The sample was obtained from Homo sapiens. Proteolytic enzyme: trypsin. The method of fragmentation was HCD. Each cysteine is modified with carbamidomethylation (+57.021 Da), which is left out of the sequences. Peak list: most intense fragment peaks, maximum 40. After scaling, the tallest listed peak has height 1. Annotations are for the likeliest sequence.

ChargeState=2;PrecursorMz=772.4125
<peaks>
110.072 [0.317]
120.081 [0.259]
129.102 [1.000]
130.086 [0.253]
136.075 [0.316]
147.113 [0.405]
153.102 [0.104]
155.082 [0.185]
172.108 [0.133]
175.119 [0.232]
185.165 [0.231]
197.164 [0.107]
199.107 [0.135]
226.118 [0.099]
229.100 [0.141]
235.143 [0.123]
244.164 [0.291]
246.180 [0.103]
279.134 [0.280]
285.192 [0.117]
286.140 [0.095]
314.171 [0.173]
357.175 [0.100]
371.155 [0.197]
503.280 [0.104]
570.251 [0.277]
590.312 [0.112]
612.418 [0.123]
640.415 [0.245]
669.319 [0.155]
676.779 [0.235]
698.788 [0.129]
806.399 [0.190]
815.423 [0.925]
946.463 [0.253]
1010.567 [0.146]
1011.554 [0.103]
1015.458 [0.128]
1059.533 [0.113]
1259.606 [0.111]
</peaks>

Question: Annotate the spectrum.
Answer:
129.102 → y1-H2O
130.086 → y1-NH3
147.113 → y1
172.108 → b1
226.118 → internal PGA
246.180 → y2
285.192 → b2
314.171 → internal IAE
357.175 → internal GAEV
503.280 → y5
590.312 → y6
815.423 → y9
946.463 → y10

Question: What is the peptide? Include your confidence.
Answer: [Carbamyl]-KIAELMPGASGAEVK (secure, 99%)

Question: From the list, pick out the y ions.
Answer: y1, y2, y5, y6, y9 and y10.

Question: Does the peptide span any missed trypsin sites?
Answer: 1 found, after K1.